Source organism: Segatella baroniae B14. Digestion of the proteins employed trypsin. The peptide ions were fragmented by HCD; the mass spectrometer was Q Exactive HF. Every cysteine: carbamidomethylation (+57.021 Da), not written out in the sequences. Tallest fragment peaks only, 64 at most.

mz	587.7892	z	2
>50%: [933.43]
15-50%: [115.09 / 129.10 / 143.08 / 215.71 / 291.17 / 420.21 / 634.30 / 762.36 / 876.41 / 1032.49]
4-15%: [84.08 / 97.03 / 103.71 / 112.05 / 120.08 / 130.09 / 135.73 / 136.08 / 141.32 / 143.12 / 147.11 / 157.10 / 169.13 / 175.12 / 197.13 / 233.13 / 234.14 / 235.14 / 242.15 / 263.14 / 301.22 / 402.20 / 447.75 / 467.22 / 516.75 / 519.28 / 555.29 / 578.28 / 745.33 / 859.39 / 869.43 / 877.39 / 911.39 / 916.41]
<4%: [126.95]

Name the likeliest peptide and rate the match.
1) AAVGNQDVEGSK | 99%

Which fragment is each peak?
147.11 = y1, 234.14 = y2, 291.17 = y3, 420.21 = y4, 519.28 = y5, 634.30 = y6, 762.36 = y7, 876.41 = y8, 933.43 = y9, 467.22 = y9 2+, 1032.49 = y10, 516.75 = y10 2+, 143.08 = b2, 242.15 = b3, 129.10 = y1-H2O, 130.09 = y1-NH3, 402.20 = y4-H2O, 745.33 = y7-NH3, 859.39 = y8-NH3, 916.41 = y9-NH3, 115.09 = a2, 157.10 = internal VG, 84.08 = immonium K-NH3